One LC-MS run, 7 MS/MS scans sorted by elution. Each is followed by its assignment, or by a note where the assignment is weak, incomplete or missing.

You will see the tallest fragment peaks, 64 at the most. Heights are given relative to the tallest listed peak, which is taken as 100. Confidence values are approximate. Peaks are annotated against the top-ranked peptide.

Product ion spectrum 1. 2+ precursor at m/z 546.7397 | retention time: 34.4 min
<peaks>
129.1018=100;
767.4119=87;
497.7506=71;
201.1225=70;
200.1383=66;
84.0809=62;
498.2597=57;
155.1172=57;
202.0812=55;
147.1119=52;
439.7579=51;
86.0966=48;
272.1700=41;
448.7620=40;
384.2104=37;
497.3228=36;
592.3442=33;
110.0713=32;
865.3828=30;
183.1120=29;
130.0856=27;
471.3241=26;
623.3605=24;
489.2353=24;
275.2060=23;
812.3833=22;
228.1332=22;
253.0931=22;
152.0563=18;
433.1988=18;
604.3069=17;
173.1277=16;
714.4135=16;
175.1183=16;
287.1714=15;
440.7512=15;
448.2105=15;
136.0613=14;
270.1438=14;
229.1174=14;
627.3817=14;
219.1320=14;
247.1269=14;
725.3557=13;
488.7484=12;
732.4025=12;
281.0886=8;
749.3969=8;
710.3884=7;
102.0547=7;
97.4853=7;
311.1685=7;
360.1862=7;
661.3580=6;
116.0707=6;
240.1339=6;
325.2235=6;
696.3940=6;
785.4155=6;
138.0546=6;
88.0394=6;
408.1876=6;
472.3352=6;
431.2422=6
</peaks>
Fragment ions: K-NH3 immonium (84.08) | L/I immonium (86.10) | y1-H2O (129.10) | y1-NH3 (130.09) | y1 (147.11) | b2-H3PO4 (183.11) | a2 (253.09) | b3-H3PO4 (270.14) | y2 (275.21) | b2 (281.09) | internal PVK (325.22) | y4 (471.32) | precursor-H3PO4^2 (497.75) | y6-H3PO4 (627.38) | y7-H3PO4 (714.41) | y6 (725.36) | y7 (812.38)
Rank 1: S(+79.97)LSSS(+79.97)PVKK
How sure: 65%
Other possibilities: S(+79.97)LSS(+79.97)SPVKK - 35%

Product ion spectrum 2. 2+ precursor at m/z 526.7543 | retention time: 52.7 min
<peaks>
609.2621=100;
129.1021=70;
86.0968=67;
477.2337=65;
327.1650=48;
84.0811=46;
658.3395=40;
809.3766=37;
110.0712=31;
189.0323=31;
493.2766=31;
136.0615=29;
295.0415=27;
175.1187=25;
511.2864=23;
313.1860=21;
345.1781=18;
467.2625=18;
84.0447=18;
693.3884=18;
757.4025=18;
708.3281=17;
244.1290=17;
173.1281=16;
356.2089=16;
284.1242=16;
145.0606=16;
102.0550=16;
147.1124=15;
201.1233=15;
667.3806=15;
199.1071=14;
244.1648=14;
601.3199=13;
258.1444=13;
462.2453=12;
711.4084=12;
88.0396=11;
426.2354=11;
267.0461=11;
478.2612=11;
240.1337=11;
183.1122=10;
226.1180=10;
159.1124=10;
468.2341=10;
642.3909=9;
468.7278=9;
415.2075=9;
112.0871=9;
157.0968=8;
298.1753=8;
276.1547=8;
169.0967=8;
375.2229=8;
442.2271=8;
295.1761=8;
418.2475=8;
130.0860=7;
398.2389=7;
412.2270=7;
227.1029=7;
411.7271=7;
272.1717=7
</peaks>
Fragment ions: K-NH3 immonium (84.08) | y1-H2O (129.10) | y1-NH3 (130.09) | b2 (145.06) | y1 (147.11) | b3-H2O (226.12) | internal GVT-H2O (240.13) | b3 (244.13) | y2 (244.16) | internal GVT (258.14) | internal TVP (298.18) | y3-H3PO4 (313.19) | b4-H2O (327.17) | b4 (345.18) | y7-H3PO4^2 (356.21) | b5-H2O (426.24) | y5-H3PO4 (511.29) | y5 (609.26) | y6 (708.33) | y7-H3PO4 (711.41) | y7 (809.38)
Rank 1: SGVTVPTS(+79.97)PK
How sure: 98%

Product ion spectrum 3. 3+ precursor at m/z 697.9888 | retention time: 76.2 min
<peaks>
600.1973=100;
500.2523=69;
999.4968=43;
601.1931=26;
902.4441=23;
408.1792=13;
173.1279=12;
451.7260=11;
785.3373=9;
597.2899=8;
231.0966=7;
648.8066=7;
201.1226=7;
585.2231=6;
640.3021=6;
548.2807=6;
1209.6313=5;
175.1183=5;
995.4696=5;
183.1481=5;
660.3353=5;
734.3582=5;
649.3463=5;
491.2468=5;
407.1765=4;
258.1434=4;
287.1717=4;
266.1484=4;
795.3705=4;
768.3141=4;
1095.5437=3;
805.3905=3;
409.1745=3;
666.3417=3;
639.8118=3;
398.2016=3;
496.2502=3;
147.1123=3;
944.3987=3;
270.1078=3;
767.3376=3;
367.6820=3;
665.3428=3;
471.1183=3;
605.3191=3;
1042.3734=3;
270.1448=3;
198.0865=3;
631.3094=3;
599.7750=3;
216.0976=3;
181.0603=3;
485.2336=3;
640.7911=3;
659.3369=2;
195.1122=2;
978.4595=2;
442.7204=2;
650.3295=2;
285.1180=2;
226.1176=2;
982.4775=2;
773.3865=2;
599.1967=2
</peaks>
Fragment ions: a2 (173.13) | y1 (175.12) | internal PP (195.11) | internal QS-H2O (198.09) | b2 (201.12) | internal QS (216.10) | internal PPA (266.15) | internal GDP (270.11) | b3-H3PO4 (270.14) | y6^2 (367.68) | b4-H3PO4 (398.20) | y8-H2O^2 (442.72) | y8^2 (451.73) | b5-H3PO4 (485.23) | y9-H2O^2 (491.25) | y4 (496.25) | y9^2 (500.25) | y10-NH3^2 (548.28) | y11^2 (605.32) | y6 (734.36) | b8-H3PO4 (785.34) | y7 (805.39) | y8 (902.44) | y9-NH3 (982.48) | b10-H3PO4 (995.47) | y9 (999.50) | y11 (1209.63)
Rank 1: SLS(+79.97)QSQGDPLPPAHTGTYR
How sure: 65%
Other possibilities: SLSQS(+79.97)QGDPLPPAHTGTYR - 30%; S(+79.97)LSQSQGDPLPPAHTGTYR - 5%

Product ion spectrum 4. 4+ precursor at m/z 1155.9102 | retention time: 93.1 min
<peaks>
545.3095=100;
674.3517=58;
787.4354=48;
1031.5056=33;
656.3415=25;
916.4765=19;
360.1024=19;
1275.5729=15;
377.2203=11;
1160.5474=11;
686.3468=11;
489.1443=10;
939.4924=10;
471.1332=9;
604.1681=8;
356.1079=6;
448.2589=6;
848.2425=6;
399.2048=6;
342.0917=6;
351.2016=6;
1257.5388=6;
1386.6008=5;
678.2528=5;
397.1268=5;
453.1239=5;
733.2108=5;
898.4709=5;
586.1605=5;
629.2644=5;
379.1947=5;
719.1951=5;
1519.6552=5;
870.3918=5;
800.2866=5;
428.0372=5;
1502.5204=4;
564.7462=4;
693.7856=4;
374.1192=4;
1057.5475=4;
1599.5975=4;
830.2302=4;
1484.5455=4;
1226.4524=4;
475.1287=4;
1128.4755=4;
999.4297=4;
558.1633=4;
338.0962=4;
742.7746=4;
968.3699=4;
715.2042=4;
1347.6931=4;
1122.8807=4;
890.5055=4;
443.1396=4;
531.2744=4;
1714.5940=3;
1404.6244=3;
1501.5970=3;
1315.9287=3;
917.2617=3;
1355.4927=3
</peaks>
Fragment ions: internal EDD-H2O (342.09) | internal DEE-H2O (356.11) | internal EDD (360.10) | internal DEE (374.12) | y3 (377.22) | internal PAVM (399.20) | y4 (448.26) | internal DDED (475.13) | internal EEDD (489.14) | y5 (545.31) | b10-H3PO4^2 (564.75) | b11-H3PO4^2 (629.26) | y6-H2O (656.34) | y6 (674.35) | b11^2 (678.25) | b6 (686.35) | b12-H3PO4^2 (693.79) | b12^2 (742.77) | y7 (787.44) | b13^2 (800.29) | b8-H3PO4 (870.39) | y8-H2O (898.47) | y8 (916.48) | b8 (968.37) | b9-H3PO4 (999.43) | y9 (1031.51) | b10-H3PO4 (1128.48) | y10 (1160.55) | b10 (1226.45) | y11 (1275.57) | b22-H3PO4^2 (1315.93) | b11 (1355.49) | y12-H2O (1386.60) | y12 (1404.62) | b12 (1484.55) | b13-H3PO4 (1501.60) | y25-H2O^2 (1502.52) | y13 (1519.66) | b14 (1714.59)
Rank 1: NAKKEDS(+79.97)DEEEEDDS(+79.97)EEDDEDDEDEDEDEDEIEPAVMK
How sure: 90%

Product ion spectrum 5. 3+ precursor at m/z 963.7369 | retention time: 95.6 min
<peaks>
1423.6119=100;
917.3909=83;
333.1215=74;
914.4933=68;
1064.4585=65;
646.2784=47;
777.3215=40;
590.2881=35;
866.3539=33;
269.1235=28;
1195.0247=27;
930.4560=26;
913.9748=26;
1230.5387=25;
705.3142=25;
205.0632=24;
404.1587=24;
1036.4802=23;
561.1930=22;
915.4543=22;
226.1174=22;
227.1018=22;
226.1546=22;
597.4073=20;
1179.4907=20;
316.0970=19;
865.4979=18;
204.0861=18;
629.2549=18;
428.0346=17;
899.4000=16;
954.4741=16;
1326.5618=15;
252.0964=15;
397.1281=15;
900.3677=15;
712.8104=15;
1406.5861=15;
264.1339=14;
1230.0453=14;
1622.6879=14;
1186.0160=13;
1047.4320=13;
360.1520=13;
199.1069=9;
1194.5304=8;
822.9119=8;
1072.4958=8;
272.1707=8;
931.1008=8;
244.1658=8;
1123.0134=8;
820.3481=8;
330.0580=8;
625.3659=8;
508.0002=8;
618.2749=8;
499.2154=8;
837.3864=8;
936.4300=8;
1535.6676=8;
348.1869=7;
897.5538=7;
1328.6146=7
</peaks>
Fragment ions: b2 (205.06) | internal QP (226.12) | b3-CH4SO (269.12) | b3-NH3 (316.10) | b3 (333.12) | y3 (348.19) | internal PFD (360.15) | b4 (404.16) | y5 (590.29) | y6 (705.31) | y7 (820.35) | y8-NH3 (900.37) | y8 (917.39) | y9-NH3 (1047.43) | y9 (1064.46) | y10 (1179.49) | y22-H3PO4^2 (1194.53) | y23-H3PO4^2 (1230.05) | y23-H3PO4^2+i (1230.54) | y11 (1326.56) | y12-NH3 (1406.59) | y12 (1423.61) | y14 (1622.69)
Rank 1: M(+15.99)GQAGSTIS(+79.97)NSHAQPFDFPDDNQNSK
How sure: 25%
Other possibilities: M(+15.99)GQAGS(+79.97)TISNSHAQPFDFPDDNQNSK - 25%; M(+15.99)GQAGSTISNS(+79.97)HAQPFDFPDDNQNSK - 20%; M(+15.99)GQAGST(+79.97)ISNSHAQPFDFPDDNQNSK - 20%

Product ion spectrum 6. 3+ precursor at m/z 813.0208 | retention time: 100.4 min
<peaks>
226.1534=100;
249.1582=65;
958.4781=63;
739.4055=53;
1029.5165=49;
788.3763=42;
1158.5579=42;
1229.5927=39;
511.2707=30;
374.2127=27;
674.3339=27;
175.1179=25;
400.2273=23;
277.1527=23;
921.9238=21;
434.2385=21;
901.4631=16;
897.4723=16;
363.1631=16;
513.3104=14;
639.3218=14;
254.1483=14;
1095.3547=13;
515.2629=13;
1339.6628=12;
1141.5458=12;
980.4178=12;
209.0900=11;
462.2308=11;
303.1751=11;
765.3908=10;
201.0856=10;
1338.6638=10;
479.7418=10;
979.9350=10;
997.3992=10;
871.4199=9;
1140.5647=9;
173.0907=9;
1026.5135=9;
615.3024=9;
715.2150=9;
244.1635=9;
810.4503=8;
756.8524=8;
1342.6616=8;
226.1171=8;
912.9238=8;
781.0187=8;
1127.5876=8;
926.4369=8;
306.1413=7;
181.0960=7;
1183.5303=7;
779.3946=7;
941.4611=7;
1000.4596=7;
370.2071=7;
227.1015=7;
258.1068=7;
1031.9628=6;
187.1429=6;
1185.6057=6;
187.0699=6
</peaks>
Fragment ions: internal AE-CO (173.09) | y1 (175.12) | internal AE (201.09) | a2 (249.16) | internal EAG (258.11) | b2 (277.15) | y2 (303.18) | y3 (374.21) | y8^2 (479.74) | y4 (511.27) | y9^2 (515.26) | y11^2 (615.30) | y5 (674.33) | y14^2 (779.39) | y6 (788.38) | y16-H3PO4^2 (871.42) | y7 (901.46) | y8-NH3 (941.46) | y8 (958.48) | b9-H3PO4 (997.40) | y9 (1029.52) | y19-H3PO4^2 (1031.96) | b9 (1095.35) | y10-NH3 (1141.55) | y10 (1158.56) | y11 (1229.59)
Rank 1: LYSSM(+15.99)S(+79.97)DTNLAEAGLNYHAQR
How sure: 55%
Other possibilities: LYSS(+79.97)M(+15.99)SDTNLAEAGLNYHAQR - 20%; LYS(+79.97)SM(+15.99)SDTNLAEAGLNYHAQR - 20%

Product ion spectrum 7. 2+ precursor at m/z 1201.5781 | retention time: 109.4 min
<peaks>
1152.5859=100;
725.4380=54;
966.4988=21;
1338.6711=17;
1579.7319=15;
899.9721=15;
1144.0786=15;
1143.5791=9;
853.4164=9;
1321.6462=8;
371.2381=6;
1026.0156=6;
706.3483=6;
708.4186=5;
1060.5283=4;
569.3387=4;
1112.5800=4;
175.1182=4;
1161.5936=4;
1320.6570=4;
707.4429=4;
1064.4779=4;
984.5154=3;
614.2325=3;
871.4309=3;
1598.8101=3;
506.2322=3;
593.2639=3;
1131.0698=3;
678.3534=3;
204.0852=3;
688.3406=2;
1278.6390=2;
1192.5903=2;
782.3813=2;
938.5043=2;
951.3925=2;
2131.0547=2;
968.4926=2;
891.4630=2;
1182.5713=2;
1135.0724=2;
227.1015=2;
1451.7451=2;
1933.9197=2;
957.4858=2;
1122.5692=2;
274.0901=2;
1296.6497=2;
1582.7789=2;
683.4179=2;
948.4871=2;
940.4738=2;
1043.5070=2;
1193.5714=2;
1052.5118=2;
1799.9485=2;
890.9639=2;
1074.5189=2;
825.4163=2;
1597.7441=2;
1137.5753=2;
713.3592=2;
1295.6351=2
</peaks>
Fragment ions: y1 (175.12) | internal PE (227.10) | y3 (371.24) | b5-H3PO4 (506.23) | b6-H3PO4 (593.26) | b7-H3PO4 (706.35) | y6-NH3 (708.42) | y6 (725.44) | b8-H3PO4 (853.42) | y16-H2O^2 (890.96) | y16-NH3^2 (891.46) | y16^2 (899.97) | y17-H2O^2 (948.49) | b8 (951.39) | y17^2 (957.49) | b9-H3PO4 (966.50) | y18^2 (1026.02) | y19-H3PO4^2 (1060.53) | b9 (1064.48) | y10 (1112.58) | precursor-H3PO4^2 (1152.59) | y12-H2O (1320.66) | y12-NH3 (1321.65) | y12 (1338.67) | y13 (1451.75) | b15-H3PO4 (1579.73) | y14 (1598.81) | b18-H3PO4 (1933.92)
Rank 1: ALS(+79.97)HDSIFIPESGQDPTRPVR
How sure: 99%

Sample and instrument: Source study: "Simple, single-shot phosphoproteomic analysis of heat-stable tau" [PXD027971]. The study's record names Macaca mulatta and Rattus norvegicus. Sample conditions: material: dorsolateral prefrontal cortex; time: 25.3 years of age; age group: aged; extract: heat-stable fraction, TiO2 phosphopeptide enrichment. The peptides result from digestion with trypsin. The experiment used Q Exactive as its mass spectrometer.